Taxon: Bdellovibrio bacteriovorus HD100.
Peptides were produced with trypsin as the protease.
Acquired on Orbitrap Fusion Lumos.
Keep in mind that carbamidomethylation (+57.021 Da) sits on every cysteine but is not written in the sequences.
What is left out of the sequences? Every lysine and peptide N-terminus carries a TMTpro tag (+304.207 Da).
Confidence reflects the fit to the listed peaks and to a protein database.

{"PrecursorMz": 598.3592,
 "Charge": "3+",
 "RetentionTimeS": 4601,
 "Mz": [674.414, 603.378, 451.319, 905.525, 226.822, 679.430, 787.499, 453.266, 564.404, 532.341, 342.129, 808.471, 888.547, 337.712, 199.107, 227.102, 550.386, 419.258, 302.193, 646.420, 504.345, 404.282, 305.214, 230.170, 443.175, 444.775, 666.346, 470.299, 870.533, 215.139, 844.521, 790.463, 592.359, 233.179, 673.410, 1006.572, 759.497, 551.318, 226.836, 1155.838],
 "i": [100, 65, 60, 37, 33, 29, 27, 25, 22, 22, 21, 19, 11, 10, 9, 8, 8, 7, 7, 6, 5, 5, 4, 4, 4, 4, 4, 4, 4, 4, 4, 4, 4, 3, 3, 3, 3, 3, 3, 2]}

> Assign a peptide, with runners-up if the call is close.
GGLAALTPEDLK (99%)

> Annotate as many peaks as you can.
int(TP) = 199.107, int(LT) = 215.139, int(PE) = 227.102, tag ion = 305.214, int(PED) = 342.129, b2 = 419.258, int(TPED) = 443.175, y1 = 451.319, y5(2+) = 453.266, a3 = 504.345, b3 = 532.341, y2 = 564.404, precursor-H2O(3+) = 592.359, b4 = 603.378, a5 = 646.420, b5 = 674.414, y3 = 679.430, b6 = 787.499, y4-H2O = 790.463, y4 = 808.471, b7-H2O = 870.533, b7 = 888.547, y5 = 905.525, y6 = 1006.572

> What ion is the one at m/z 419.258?
The ion b2 gives the peak at m/z 419.258; it corresponds to the first 2 residues (GG), charge 1+.

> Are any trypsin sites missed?
Missed cleavages: none.

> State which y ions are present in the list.
y1, y2, y3, y4, y5 and y6.

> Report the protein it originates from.
Conserved hypothetical iron-regulated protein (Bd2410, Q6MKI0), residues 178 to 189.